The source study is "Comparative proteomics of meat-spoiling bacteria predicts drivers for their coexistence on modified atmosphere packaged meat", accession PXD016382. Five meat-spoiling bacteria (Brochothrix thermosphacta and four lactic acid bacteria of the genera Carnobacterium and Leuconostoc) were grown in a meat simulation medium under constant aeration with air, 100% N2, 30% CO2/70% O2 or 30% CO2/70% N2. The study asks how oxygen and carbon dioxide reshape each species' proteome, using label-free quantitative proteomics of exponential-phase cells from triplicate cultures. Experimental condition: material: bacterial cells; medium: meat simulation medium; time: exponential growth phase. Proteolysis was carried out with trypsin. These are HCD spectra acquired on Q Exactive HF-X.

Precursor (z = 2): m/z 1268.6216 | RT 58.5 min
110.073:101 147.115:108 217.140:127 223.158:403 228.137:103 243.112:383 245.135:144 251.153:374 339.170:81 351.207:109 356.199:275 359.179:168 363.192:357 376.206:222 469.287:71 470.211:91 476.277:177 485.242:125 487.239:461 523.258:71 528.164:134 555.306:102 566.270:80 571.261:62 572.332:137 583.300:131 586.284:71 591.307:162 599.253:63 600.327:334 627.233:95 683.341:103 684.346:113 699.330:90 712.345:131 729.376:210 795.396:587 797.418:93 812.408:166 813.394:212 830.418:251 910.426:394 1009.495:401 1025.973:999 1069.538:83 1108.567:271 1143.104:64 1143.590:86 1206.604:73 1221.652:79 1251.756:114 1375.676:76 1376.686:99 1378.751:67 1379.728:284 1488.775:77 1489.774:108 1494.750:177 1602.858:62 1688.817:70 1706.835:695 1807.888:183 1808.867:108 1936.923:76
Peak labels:
- y1, 147.115
- y3, 363.192
- y4, 476.277
- y5, 591.307
- y7, 795.396
- y8, 910.426
- y9, 1009.495
- y10, 1108.567
- y11, 1221.652
- y13, 1379.728
- y14, 1494.750
- y16, 1706.835
- y17, 1807.888
- y18, 1936.923
- b2, 245.135
- b3, 359.179
- b4, 487.239
- b5, 600.327
- b6, 729.376
- b7, 830.418
- y16-18, 1688.817
- b4-17, 470.211
- b5-17, 583.300
- b6-17, 712.345
- b7-18, 812.408
- b7-17, 813.394
- a2, 217.140
- a5, 572.332
- internal-LN, 228.137
- internal-NQ, 243.112
- internal-LNQ, 356.199
- internal-NQLE, 485.242
ID: MLNQLETPDN(deam)GTIVVDGFDISEK
Est. probability: 0.99
Modified residues: deamidation on N10
Monoisotopic mass: 2535.2051 Da
Mass error: +9.3 ppm
Intensity explained: 63%
Bond coverage: 17 of 22
Observed mass: 2535.229 Da